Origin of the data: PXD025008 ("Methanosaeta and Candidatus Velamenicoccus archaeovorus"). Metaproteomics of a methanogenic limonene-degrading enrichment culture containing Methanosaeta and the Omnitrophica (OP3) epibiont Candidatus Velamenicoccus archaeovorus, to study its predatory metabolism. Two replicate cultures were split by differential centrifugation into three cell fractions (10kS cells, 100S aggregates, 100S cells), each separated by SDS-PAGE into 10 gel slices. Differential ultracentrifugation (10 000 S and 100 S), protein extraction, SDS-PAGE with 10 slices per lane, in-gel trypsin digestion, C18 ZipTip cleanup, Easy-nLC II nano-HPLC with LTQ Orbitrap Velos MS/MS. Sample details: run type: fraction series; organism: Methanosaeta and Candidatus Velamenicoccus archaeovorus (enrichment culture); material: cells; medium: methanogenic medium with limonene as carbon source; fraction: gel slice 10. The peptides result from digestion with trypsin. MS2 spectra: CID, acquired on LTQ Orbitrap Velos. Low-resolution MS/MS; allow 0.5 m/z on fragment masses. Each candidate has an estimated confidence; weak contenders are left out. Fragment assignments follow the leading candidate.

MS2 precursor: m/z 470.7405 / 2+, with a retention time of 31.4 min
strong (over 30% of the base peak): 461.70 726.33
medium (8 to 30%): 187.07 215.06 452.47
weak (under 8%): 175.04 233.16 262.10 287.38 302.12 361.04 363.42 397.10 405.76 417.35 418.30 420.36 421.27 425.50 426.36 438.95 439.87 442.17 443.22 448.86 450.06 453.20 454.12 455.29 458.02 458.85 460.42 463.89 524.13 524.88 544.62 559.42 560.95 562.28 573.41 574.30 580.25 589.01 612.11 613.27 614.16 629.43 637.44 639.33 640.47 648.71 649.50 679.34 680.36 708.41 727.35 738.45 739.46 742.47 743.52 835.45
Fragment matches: y2 +SR = 262.10, y3 +V = 361.04, y4 +Y = 524.13, y5 +D = 639.33, y6 +S = 726.33, b2 +TL = 215.06, b4 +SD = 417.35, a2 = 187.07, precursor-H2O^2 = 461.70, y5 13C = 640.47, y6 13C = 727.35
Proposed peptide: TLSDYVSR
P(correct): 0.99
Mods: none | Chemical formula: C40H65N11O15 | Calculated monoisotopic mass: 939.4662 Da | Precursor mass error: +0.3 ppm | Explained intensity: 70%